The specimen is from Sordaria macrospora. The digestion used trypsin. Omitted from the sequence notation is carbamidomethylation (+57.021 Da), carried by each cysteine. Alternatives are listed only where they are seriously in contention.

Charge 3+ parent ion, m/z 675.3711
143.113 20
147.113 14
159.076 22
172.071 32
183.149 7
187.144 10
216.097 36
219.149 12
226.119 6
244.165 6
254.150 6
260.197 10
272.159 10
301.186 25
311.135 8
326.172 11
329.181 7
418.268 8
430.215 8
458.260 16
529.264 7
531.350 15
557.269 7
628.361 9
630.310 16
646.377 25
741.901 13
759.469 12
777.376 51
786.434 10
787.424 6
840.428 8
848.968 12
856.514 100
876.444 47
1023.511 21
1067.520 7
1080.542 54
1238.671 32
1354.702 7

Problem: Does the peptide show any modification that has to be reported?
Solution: The answer is no.

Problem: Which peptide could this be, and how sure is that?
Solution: SAGITIKDPNGNPLDLSAIK
Match probability: 0.99
Not ruled out: none in contention

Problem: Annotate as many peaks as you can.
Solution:
ion	m/z
y(1)	147.113
b(2)	159.076
int. NG	172.071
b(3)	216.097
int. GIT-H2O	254.150
y(2)	260.197
int. GIT	272.159
a(4)	301.186
int. PLD	326.172
b(4)	329.181
y(4)	418.268
int. TIKD	458.260
y(5)	531.350
y(6)-H2O	628.361
y(6)	646.377
y(7)	759.469
b(8)	786.434
y(8)	856.514
y(12)	1238.671

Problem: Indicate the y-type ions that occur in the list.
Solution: y1, y2, y4, y5, y6, y7, y8 and y12.